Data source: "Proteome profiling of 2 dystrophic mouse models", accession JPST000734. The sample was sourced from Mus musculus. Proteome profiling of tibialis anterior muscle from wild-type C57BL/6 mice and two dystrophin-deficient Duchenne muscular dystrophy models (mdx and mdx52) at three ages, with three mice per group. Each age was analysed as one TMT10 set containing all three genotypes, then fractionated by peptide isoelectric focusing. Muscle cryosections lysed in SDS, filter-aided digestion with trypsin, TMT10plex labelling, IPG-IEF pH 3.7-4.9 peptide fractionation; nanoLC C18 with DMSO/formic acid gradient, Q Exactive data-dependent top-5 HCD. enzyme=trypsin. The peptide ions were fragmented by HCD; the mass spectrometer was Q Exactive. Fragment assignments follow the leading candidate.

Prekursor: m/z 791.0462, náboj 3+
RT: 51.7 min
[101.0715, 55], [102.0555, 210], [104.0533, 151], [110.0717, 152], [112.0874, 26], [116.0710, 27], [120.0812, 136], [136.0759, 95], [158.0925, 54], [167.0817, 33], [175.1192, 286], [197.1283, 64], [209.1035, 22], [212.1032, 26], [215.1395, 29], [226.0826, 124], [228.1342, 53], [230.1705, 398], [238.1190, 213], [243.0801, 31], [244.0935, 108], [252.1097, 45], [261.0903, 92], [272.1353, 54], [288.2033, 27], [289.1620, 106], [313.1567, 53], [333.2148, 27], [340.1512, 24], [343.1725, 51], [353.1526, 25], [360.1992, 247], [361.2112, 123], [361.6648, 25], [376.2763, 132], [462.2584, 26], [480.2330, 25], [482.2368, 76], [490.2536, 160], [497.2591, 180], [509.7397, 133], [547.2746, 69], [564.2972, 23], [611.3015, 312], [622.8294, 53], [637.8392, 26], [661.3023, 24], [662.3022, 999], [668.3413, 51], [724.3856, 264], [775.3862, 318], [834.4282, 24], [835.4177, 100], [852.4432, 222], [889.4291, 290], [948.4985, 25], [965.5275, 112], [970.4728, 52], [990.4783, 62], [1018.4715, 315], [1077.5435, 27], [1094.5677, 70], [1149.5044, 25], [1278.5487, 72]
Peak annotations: 662.30 -> b4; 230.17 -> whole tag; 775.39 -> b5; 1018.47 -> b7; 889.43 -> b6; 852.44 -> y7; 102.06 -> immonium E; 490.25 -> b2; 110.07 -> immonium H; 104.05 -> immonium M; 226.08 -> internal NE-H2O; 361.21 -> b1; 244.09 -> internal NE; 835.42 -> y7-NH3; 261.09 -> internal EM; 482.24 -> y8-NH3++; 1278.55 -> b9; 547.27 -> b3; 990.48 -> a7; 101.07 -> immonium Q; 228.13 -> internal LN; 252.11 -> internal NH; 243.08 -> internal EM-H2O; 333.21 -> a1; 462.26 -> a2; 112.09 -> immonium R-NH3; 1149.50 -> b8; 209.10 -> internal HA
Proposed sequence: [TMT6plex]-MEGDLNEMEIQLNHANRQ, 0.85
Theoretical neutral mass: 2370.1259 Da; Precursor error: -3.9 ppm; Share of listed intensity explained: 58%; Cleavages seen: 10 of 17; Protein match: Myosin-4 (Myh4, Q5SX39); Location: 1622-1639